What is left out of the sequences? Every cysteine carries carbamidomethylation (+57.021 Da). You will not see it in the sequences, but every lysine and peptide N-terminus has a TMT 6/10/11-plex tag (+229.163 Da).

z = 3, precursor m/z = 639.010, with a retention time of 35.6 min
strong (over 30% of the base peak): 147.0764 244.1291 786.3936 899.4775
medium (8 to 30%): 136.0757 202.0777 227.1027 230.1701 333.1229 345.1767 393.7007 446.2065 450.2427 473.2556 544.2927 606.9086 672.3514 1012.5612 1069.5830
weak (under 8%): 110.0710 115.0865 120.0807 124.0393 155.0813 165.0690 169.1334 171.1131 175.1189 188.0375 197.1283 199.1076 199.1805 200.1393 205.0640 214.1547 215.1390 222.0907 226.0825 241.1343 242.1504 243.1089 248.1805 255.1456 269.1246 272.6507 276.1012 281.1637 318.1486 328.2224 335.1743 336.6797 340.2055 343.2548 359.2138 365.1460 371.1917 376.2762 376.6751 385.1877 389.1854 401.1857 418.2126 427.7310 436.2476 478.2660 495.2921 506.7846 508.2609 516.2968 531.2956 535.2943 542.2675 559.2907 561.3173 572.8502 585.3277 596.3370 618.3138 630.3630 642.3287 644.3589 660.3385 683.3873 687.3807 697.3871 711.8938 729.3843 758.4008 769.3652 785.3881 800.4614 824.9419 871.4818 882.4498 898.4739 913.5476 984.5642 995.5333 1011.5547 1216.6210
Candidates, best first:
#1 ENAQNIIGM[Oxidation]QLITPQ, probability 99%
Modified residues: oxidation on M9
Calculated mass: 1914.0084 Da
Matched intensity: 66%
Bond coverage: 12 of 14
Precursor neutral mass: 1914.008 Da
Specificity: one end was not made by the enzyme
Order not fixed by the main ion series: Q10-I12
Peak labels: 147.08 = y1 | 244.13 = y2 | 345.18 = y3 | 359.21 = b1 | 473.26 = b2 | 544.29 = b3 | 672.35 = b4 | 786.39 = b5 | 899.48 = b6 | 1012.56 = b7 | 1069.58 = b8 | 1216.62 = b9 | 227.10 = y2-NH3 | 769.37 = b5-NH3 | 882.45 = b6-NH3 | 995.53 = b7-NH3 | 516.30 = a3 | 644.36 = a4 | 758.40 = a5 | 871.48 = a6 | 984.56 = a7 | 171.11 = int IG | 197.13 = int IT-H2O | 199.11 = int TP | 205.06 = int GM[Oxidation] | 214.15 = int QL-CO | 215.14 = int IT | 242.15 = int QL | 243.11 = int QN | 276.10 = int M[Oxidation]Q | 318.15 = int IGM[Oxidation] | 328.22 = int LIT | 333.12 = int GM[Oxidation]Q | 389.19 = int M[Oxidation]QL | 446.21 = int IGM[Oxidation]Q | 230.17 = tag ion

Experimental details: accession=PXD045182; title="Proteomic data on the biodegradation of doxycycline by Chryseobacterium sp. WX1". The specimen is from Chryseobacterium sp. P567. Sample details: strain: WX1; material: cells; time: 24 h; medium: doxycycline degradation medium. Digest: trypsin. Acquisition details: instrument Orbitrap Exploris 480, fragmentation HCD.